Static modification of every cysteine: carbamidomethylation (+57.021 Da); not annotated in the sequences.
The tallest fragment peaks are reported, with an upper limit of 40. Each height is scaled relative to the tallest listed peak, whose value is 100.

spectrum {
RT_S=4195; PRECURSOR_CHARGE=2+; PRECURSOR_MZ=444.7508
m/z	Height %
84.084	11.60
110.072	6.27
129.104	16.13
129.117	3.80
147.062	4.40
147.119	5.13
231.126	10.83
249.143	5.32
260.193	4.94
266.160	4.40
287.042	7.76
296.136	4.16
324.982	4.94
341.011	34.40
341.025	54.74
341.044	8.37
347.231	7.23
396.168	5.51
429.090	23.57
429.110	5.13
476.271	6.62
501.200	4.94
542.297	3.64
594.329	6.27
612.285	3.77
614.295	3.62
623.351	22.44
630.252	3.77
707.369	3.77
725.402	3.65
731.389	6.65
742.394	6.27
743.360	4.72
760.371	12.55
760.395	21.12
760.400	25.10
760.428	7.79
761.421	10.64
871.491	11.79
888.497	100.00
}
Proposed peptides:
1) KHFESLK: 0.99
Formula: C41H65N11O11 | Calculated mass: 887.4865 Da | Intensity explained: 42% | Cleavages seen: 6 of 6 | From protein: Zinc protease PqqE (pqqE, O25656) | Observed mass: 887.487 Da
Ions assigned:
110.072 immonium H
129.104 y1-H2O
260.193 y2
266.160 b2
347.231 y3
476.271 y4
612.285 b5-NH3
623.351 y5
742.394 b6
743.360 y6-NH3
760.400 y6
888.497 prec

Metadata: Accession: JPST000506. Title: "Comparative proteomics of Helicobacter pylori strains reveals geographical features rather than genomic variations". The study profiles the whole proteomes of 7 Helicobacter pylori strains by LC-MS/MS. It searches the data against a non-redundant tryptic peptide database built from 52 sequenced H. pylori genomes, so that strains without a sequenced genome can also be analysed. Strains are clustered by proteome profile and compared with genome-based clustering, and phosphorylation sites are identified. Recorded for this sample: organism: Helicobacter pylori. The sample was digested using trypsin.